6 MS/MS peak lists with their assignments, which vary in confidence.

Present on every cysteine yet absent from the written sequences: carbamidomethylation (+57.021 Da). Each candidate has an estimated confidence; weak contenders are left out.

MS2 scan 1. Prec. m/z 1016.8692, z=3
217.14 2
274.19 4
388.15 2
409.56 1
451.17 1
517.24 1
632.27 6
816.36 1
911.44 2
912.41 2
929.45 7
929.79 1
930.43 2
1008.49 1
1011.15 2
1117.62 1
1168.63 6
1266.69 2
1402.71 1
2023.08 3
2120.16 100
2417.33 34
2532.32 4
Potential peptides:
1) MISNADPSIPPPPRAPAPAPPGTVTQVDVR [0.90]
Modified residues: none; Bond coverage: 6 of 29; Protein: Epidermal growth factor receptor kinase substrate 8 (EPS8, Q12929); Protein's organism: Homo sapiens; Neutral mass: 3047.586 Da; Order not fixed by the main ion series: M1-A5, P7-S8, P10-A19, P20-D28, V29-R30
Ion assignments: 2120.16 y21, 2417.33 y24, 929.45 b9, 632.27 b6, 1168.63 y11, 274.19 y2, 911.44 b9-H2O, 388.15 SNAD internal, 912.41 b9-NH3, 1266.69 y25++, 217.14 a2, 517.24 b5, 1008.49 b10-H2O, 816.36 b8

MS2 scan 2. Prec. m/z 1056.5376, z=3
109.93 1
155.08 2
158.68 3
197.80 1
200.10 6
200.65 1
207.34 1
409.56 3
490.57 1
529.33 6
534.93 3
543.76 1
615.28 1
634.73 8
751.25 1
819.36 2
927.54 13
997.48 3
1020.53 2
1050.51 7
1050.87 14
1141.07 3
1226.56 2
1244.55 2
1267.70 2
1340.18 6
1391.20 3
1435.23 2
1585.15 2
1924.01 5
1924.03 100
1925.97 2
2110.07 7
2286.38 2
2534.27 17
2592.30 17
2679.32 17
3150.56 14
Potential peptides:
1) QATSTSGPASAVADPPSTEKEIDPTSIPTAIK [0.60]
2) other [0.40]
Neutral mass: 3166.591 Da
Ion assignments: 1924.03 y18, 2592.30 y26, 2679.32 y27, 1050.87 parent-NH3+++, 927.54 y9, 1050.51 parent-H2O+++, 2110.07 y20, 529.33 y5, 1340.18 y27++, 200.10 b2, 1244.55 b14, 1226.56 b14-H2O, 155.08 GP internal, 615.28 b7-H2O

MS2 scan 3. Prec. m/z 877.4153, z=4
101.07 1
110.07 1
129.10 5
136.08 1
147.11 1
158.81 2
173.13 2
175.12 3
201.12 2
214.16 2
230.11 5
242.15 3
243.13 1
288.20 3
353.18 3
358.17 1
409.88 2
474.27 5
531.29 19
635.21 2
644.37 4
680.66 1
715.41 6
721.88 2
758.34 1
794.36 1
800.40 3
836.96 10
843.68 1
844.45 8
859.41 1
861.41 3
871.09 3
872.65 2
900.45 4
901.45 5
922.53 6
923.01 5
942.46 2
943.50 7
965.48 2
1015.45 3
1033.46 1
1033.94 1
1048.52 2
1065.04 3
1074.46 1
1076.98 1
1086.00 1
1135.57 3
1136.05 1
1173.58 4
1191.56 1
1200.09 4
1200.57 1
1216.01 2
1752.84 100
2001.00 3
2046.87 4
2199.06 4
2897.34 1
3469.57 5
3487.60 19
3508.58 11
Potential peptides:
1) QINGATCSIEEEKESEASTPTATEVEALGGELR [0.90]
Modified residues: only the fixed ones; Bond coverage: 9 of 32; Protein: FERM domain-containing protein 5 (FRMD5, Q7Z6J6); Protein's organism: Homo sapiens; Neutral mass: 3505.632 Da; Order not fixed by the main ion series: Q1-I2, N3-T19, P20-V25, G30-E31
Ion assignments: 531.29 y5, 844.45 y8, 715.41 y7, 474.27 y4, 2046.87 b19-H2O, 644.37 y6, 175.12 y1, 288.20 y2, 242.15 b2, 721.88 y14++, 214.16 a2, 101.07 a1

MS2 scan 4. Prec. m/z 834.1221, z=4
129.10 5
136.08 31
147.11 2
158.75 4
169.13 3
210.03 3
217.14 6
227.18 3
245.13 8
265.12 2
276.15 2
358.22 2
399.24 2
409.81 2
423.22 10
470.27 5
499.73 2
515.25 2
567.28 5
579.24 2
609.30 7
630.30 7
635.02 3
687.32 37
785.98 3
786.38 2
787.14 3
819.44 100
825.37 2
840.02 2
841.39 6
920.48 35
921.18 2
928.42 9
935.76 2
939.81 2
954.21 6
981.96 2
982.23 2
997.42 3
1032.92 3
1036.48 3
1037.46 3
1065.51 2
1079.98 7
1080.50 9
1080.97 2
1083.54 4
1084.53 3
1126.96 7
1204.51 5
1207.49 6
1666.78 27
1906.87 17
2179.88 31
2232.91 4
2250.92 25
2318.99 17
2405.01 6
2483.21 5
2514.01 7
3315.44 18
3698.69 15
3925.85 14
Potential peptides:
1) RLEACGPGSSCSSEEEKEADAYTPLWFEK [0.99]
Modified residues: only the fixed ones; Bond coverage: 19 of 28; Protein: Oxysterol-binding protein 2 (OSBP2, Q969R2); Protein's organism: Homo sapiens; Neutral mass: 3332.459 Da; Order not fixed by the main ion series: R1-E3, P7-G8, S13-E18, P24-L25
Ion assignments: 819.44 y6, 687.32 b6, 920.48 y7, 136.08 imm. Y, 2179.88 b20, 2250.92 b21, 2318.99 y19, 423.22 y3, 928.42 b9, 630.30 b5, 609.30 y4, 1079.98 y18++, 1207.49 b22++, 841.39 b8, 129.10 y1-H2O, 470.27 b4, 1083.54 y8, 2232.91 b21-H2O, 1032.92 b19++, 1036.48 y17++, 997.42 b18++, 579.24 b11-H2O++, 147.11 y1, 265.12 YT internal, 399.24 b3, 276.15 y2

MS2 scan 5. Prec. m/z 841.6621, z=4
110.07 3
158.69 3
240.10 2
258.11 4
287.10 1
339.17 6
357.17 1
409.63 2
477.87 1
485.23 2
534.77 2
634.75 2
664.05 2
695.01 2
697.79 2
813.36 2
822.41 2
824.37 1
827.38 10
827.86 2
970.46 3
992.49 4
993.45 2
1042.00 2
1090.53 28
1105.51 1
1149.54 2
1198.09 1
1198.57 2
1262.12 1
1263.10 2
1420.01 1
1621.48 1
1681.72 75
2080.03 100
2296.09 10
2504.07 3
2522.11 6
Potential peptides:
1) EQVVNGDVGAVSEPPCLPKEPAPPSPESHSPR [0.60]
2) other [0.40]
Neutral mass: 3362.619 Da
Ion assignments: 2080.03 y19, 1090.53 y10, 2296.09 y21, 339.17 b3-H2O, 258.11 b2, 110.07 imm. H, 240.10 b2-H2O, 1262.12 y24++, 357.17 b3, 287.10 NGD internal, 824.37 b8-NH3, 1198.09 y22++

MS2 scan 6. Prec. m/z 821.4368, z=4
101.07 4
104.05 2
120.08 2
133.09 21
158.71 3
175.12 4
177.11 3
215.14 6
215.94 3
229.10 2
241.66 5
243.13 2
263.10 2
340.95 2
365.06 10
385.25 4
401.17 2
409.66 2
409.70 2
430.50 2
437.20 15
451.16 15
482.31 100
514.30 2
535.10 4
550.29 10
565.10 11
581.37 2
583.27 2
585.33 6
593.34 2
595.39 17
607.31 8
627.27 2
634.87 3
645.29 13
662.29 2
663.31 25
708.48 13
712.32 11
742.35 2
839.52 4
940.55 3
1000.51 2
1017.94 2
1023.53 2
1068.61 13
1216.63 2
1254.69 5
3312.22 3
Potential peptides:
1) LM(ox)DSTVPDEIQEVVIETLSVGATMLLPPLR [0.90]
Modified residues: oxidation on M2; Bond coverage: 7 of 29; Protein: Probable E3 ubiquitin-protein ligase HERC1 (HERC1, Q15751); Protein's organism: Homo sapiens; Neutral mass: 3281.718 Da; Order not fixed by the main ion series: L1-V6, P7-V20, G21-T23, P27-L29
Ion assignments: 482.31 y4, 663.31 b6, 595.39 y5, 1068.61 y10, 708.48 y6, 645.29 b6-H2O, 712.32 PDEIQE internal, 215.14 TL internal, 241.66 y4++, 101.07 imm. Q, 839.52 y7, 175.12 y1, 583.27 PDEIQ internal, 104.05 imm. M, 243.13 EI internal

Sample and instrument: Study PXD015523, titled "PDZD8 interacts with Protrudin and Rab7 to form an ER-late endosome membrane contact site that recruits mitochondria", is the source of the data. The sample originates from Homo sapiens. Digestion was done with trypsin. MS instrument: Q Exactive Plus. Note that fragments of known charge are reported as if singly charged.